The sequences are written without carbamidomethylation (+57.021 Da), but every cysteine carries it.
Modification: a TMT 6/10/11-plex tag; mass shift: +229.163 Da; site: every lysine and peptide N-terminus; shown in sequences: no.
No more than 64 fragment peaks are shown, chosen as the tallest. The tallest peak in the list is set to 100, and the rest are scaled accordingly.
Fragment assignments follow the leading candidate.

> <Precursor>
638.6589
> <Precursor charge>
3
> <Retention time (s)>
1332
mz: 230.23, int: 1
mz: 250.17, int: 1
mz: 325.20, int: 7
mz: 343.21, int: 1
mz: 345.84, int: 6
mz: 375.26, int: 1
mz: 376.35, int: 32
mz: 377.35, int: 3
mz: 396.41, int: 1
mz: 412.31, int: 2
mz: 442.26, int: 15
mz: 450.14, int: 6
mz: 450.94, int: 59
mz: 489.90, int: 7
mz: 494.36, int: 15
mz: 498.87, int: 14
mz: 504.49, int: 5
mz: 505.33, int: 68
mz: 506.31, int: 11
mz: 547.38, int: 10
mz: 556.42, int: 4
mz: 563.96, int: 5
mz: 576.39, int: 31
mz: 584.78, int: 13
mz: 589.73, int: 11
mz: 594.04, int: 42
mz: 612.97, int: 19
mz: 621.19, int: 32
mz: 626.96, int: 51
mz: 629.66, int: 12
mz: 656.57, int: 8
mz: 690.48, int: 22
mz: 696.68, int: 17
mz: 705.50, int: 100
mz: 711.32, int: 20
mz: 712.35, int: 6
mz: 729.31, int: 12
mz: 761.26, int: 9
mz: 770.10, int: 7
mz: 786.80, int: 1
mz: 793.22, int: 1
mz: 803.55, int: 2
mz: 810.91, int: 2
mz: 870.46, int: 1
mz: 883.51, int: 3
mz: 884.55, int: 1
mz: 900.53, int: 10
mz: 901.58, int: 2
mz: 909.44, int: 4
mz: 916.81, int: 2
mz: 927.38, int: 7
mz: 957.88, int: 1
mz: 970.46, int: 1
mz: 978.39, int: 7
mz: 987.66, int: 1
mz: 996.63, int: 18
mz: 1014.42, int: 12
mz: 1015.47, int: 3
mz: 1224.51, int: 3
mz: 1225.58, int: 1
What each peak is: y1 +K = 376.35, y2 +E = 505.33, y3 +A = 576.39, y4 +N = 690.48, y4++ = 345.84, y6 +PL = 900.53, y6++ = 450.94, y7 +S = 987.66, y7++ = 494.36, b5 = 729.31, b7 +PT = 927.38, b8 +S = 1014.42, b9++ +P = 556.42, b10 +L = 1224.51, b10++ = 612.97, b12++ +NA = 705.50, b13++ +E = 770.10, y6-NH3 = 883.51, b5-H2O = 711.32, b7-H2O = 909.44, b8-H2O++ = 498.87, b9-H2O++ = 547.38, b10-H3PO4++ = 563.96, b11-H3PO4++ = 621.19, b12-H3PO4++ or y11-H2O++ = 656.57, y1 isotope = 377.35, y2 isotope = 506.31, b5-H2O isotope = 712.35, y6-NH3 isotope = 884.55, y6 isotope = 901.58, b8 isotope = 1015.47, b10 isotope = 1225.58
Interpretation: SS[Phospho]TGSPTSPLNAEK
ID confidence: low, 55%
Alternative assignments: SST[Phospho]GSPTSPLNAEK (very low, 20%); S[Phospho]STGSPTSPLNAEK (very low, 15%)
The site of the modification is ambiguous.
Protein match: Myosin light chain kinase, smooth muscle (MYLK, Q15746)
Precursor neutral mass: 1912.955 Da

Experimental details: The sample comes from Homo sapiens. Sample conditions: strain: ALL-5 primary acute lymphoblastic leukemia cells; material: cells (G1 phase, elutriated); health: acute lymphoblastic leukemia; medium: Iscove's Modified Dulbecco's Medium with supplements; extract: phosphopeptide enriched (TiO2 and Fe-NTA). The peptides come from proteins digested with trypsin. For these measurements the instrument was Orbitrap Fusion Lumos. Fragments were measured at unit resolution, so match them within 0.5 m/z.